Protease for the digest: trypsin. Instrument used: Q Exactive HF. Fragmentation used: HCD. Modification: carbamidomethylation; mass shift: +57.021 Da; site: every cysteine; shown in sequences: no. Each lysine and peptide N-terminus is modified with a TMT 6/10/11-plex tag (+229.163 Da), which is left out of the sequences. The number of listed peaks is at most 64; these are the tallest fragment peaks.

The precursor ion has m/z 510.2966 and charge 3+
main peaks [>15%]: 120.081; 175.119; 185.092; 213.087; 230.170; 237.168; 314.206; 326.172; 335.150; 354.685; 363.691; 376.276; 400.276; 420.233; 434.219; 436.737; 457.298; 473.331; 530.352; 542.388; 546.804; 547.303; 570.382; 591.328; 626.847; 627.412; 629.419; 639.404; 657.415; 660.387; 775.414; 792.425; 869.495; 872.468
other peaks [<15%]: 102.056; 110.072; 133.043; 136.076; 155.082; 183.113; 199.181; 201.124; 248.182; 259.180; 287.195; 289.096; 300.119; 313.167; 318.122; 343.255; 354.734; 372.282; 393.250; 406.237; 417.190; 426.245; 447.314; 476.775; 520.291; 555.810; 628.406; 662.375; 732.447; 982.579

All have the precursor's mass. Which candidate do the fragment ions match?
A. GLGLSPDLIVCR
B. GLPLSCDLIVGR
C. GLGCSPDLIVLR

A, namely GLGLSPDLIVCR. The b and y ions that match come to 15 for A, 3 for B and 4 for C.

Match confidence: 99%
Peak identities: y(1) (175.119), y(2) (335.150), y(3) (434.219), y(4) (547.303), y(5) (660.387), y(6) (775.414), y(7) (872.468), y(7)^2 (436.737), b(1) (287.195), b(2) (400.276), b(3) (457.298), b(4) (570.382), b(5) (657.415), b(7) (869.495), b(8) (982.579), y(2)-NH3 (318.122), y(3)-NH3 (417.190), b(5)-H2O (639.404), a(2) (372.282), a(4) (542.388), a(5) (629.419), internal LS-H2O (183.113), internal SP (185.092), internal LS (201.124), internal PD (213.087), internal SPD (300.119), internal PDL (326.172), imm C(cam) (133.043), whole tag (230.170)